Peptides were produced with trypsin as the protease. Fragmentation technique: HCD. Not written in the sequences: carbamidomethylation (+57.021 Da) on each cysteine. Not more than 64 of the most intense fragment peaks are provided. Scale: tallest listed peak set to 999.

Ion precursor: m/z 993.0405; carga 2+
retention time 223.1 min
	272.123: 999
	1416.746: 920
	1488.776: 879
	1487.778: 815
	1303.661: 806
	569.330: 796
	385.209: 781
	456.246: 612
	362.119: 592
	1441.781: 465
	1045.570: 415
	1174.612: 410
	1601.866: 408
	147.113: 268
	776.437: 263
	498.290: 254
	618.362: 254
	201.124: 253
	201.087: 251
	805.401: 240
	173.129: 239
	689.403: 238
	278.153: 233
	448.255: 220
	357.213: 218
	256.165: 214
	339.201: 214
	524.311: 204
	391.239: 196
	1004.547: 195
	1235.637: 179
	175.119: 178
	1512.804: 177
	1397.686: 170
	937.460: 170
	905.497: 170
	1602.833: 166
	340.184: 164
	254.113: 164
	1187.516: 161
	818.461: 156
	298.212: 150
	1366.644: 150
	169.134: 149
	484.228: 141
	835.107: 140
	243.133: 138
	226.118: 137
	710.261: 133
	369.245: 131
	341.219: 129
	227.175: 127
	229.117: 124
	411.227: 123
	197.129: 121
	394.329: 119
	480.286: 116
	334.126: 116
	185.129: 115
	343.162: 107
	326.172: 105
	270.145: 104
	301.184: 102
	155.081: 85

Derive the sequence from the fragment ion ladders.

For precursor m/z 993.0405 and charge 2+: neutral mass 1984.066 Da.

y series read C-terminus first; origin at water plus a proton (19.018):
y1 147.113: +128.095 = K
y2 278.153: +131.040 = M
y3 391.239: +113.086 = L/I
y5 618.362: +227.123 = a gap that fits A + R, or L/I + N, or Q + V (order open)
y6 689.403: +71.041 = A
y ion 1045.570: +356.167 = residues left unassigned
y ion 1174.612: +129.042 = E
y ion 1303.661: +129.049 = E
y ion 1416.746: +113.085 = L/I
y ion 1487.778: +71.032 = A
Beyond the last y ion, up to the whole peptide (MH+): 497.30 = residues left unassigned

b series, N-terminal end first, starting from the mass of a proton (1.007):
b2 201.087: +200.080 = a gap that fits A + E (order open)
b3 272.123: +71.036 = A
b4 385.209: +113.086 = L/I
b5 498.290: +113.081 = L/I
b6 569.330: +71.040 = A

These singly charged ions give only part of the sequence: [gap 200.080]ALLALEE[gap 356.167]A[gap 227.123]LMK. L = Leu or Ile.

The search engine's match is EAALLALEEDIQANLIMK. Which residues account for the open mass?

- EA: calculated 200.080, observed 200.080
- DIQ: calculated 356.170, observed 356.167
- NL: calculated 227.127, observed 227.123
The peptide's calculated mass is 1984.055 Da.

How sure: very high, 99%
Labelled peaks: b3 = 272.123 | y12 = 1416.746 | y13 iso1 = 1488.776 | y13 = 1487.778 | y11 = 1303.661 | b6 = 569.330 | b4 = 385.209 | y9 = 1045.570 | y10 = 1174.612 | y1 = 147.113 | b5 = 498.290 | y5 = 618.362 | DI-CO internal = 201.124 | b2 = 201.087 | y6 = 689.403 | y2 = 278.153 | a4 = 357.213 | AAL internal = 256.165 | y3 = 391.239 | b3-H2O = 254.113 | ALL internal = 298.212 | LE internal = 243.133 | NLI internal = 341.219 | LL internal = 227.175 | DI internal = 229.117 | b5-H2O = 480.286 | AL internal = 185.129